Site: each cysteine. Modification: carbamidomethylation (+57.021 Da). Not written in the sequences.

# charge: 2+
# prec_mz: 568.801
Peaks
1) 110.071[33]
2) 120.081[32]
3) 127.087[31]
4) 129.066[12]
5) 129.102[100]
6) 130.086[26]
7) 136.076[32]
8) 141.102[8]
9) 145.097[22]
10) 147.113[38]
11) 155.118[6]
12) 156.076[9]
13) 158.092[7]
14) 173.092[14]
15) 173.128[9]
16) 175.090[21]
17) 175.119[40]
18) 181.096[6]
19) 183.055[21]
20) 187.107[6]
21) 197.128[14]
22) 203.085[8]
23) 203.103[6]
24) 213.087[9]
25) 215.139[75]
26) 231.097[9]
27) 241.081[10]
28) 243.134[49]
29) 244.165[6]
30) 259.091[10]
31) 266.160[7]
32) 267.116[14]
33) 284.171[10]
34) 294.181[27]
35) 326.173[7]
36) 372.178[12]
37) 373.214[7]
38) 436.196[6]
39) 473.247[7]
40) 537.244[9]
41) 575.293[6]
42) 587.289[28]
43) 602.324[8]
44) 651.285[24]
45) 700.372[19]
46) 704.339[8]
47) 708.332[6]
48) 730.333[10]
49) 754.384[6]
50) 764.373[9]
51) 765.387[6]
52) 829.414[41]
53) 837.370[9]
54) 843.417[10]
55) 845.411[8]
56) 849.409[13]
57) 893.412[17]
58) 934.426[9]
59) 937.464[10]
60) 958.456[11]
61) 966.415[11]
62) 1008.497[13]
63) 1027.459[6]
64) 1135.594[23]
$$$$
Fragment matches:
| m/z | ion |
|---|---|
| 120.081 | Imm-F |
| 129.102 | y1-H2O |
| 130.086 | y1-NH3 |
| 147.113 | y1 |
| 294.181 | y2 |
| 730.333 | b7 |
| 843.417 | b8 |
| 937.464 | y8 |
| 1008.497 | y9 |
Rank 1: KAGDQETIFK
Confidence: tentative, 50%
Other contenders: KAGDQETLFK - tentative, 50%
The I/L forms fit the peaks equally well.
Measured neutral mass: 1135.587 Da

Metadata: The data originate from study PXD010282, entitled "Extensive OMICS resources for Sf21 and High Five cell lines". Organisms in this study: Spodoptera frugiperda and Trichoplusia ni. Sample conditions: strain: Sf21; material: cells; extract: tryptic peptides, high pH reversed-phase prefractionated; method: MaxQuant Andromeda peak list, HCD FTMS. Digestion enzyme: trypsin. Multiply charged fragments may be listed at their singly charged m/z, since the data were charge-deconvoluted.